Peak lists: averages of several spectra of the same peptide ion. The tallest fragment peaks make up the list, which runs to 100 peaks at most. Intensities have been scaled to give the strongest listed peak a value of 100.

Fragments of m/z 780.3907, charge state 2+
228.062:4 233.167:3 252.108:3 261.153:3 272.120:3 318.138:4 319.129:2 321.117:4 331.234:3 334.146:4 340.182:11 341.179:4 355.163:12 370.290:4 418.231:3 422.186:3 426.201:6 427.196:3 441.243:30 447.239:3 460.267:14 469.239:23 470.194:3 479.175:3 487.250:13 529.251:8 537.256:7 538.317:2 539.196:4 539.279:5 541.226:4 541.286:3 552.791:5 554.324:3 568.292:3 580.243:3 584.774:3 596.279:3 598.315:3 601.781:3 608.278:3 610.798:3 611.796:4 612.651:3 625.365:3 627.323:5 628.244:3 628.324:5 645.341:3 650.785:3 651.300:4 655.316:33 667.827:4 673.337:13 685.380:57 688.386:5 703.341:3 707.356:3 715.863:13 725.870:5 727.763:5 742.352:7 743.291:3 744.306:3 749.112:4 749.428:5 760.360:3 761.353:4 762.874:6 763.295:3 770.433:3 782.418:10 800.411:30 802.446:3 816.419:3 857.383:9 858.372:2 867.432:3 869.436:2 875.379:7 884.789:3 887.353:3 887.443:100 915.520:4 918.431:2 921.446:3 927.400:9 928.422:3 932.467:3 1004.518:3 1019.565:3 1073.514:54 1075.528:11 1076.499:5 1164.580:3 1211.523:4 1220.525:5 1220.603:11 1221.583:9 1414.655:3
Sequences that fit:
- EPLFWSDPQEAIK	0.99
Mods: none
Chemical formula: C73H106N16O22
Matched peaks: 331.234 [y(3)], 460.267 [y(4)], 685.380 [y(6)], 800.411 [y(7)], 887.443 [y(8)], 1073.514 [y(9)], 537.256 [y(9)^2+], 1220.603 [y(10)], 610.798 [y(10)^2+], 715.863 [y(12)^2+], 340.182 [b(3)], 487.250 [b(4)], 673.337 [b(5)], 760.360 [b(6)], 875.379 [b(7)], 782.418 [y(7)-H2O], 869.436 [y(8)-H2O], 601.781 [y(10)-H2O^2+], 707.356 [y(12)-NH3^2+], 469.239 [b(4)-H2O], 655.316 [b(5)-H2O], 742.352 [b(6)-H2O], 857.383 [b(7)-H2O], 1211.523 [b(10)-H2O], 645.341 [a(5)], 233.167 [int. LF-CO], 261.153 [int. LF], 334.146 [int. FW], 355.163 [int. PQE], 426.201 [int. PQEA], 447.239 [int. LFW], 539.279 [int. PQEAI]

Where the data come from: Sample from Zea mays. Fragmentation method: CID.